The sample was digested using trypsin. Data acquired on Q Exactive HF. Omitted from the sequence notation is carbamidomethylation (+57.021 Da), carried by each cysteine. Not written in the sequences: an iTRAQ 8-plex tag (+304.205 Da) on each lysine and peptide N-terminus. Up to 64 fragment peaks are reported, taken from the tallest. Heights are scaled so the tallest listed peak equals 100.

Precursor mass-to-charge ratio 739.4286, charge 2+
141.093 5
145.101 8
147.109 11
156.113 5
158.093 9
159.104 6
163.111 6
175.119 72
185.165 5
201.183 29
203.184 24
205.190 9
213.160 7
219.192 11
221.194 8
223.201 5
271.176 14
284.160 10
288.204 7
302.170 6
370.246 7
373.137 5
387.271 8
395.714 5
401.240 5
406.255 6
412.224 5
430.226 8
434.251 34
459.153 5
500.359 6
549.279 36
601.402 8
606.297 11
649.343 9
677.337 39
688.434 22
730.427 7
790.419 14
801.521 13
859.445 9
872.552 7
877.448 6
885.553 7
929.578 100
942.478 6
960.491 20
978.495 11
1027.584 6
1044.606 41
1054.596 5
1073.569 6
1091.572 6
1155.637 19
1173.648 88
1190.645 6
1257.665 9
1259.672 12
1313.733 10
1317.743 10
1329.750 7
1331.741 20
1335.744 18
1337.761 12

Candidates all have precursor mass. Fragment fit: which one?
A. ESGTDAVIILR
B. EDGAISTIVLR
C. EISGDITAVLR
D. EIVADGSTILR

B
Count the b and y ions that match: 5 for A, 19 for B, 7 for C and 5 for D.

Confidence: 0.99
Annotated peaks:
* 158.093 = y(1)-NH3+
* 175.119 = y(1)+
* 185.165 = int. IV-CO
* 213.160 = int. IV
* 271.176 = y(2)-NH3+
* 284.160 = int. IST-H2O
* 288.204 = y(2)+
* 302.170 = int. IST
* 370.246 = y(3)-NH3+
* 387.271 = y(3)+
* 401.240 = int. STIV
* 406.255 = a(1)+
* 434.251 = b(1)+
* 500.359 = y(4)+
* 549.279 = b(2)+
* 601.402 = y(5)+
* 606.297 = b(3)+
* 649.343 = a(4)+
* 677.337 = b(4)+
* 688.434 = y(6)+
* 730.427 = precursor-H2O++
* 790.419 = b(5)+
* 801.521 = y(7)+
* 859.445 = b(6)-H2O+
* 872.552 = y(8)+
* 877.448 = b(6)+
* 929.578 = y(9)+
* 960.491 = b(7)-H2O+
* 978.495 = b(7)+
* 1027.584 = y(10)-NH3+
* 1044.606 = y(10)+
* 1073.569 = b(8)-H2O+
* 1091.572 = b(8)+
* 1190.645 = b(9)+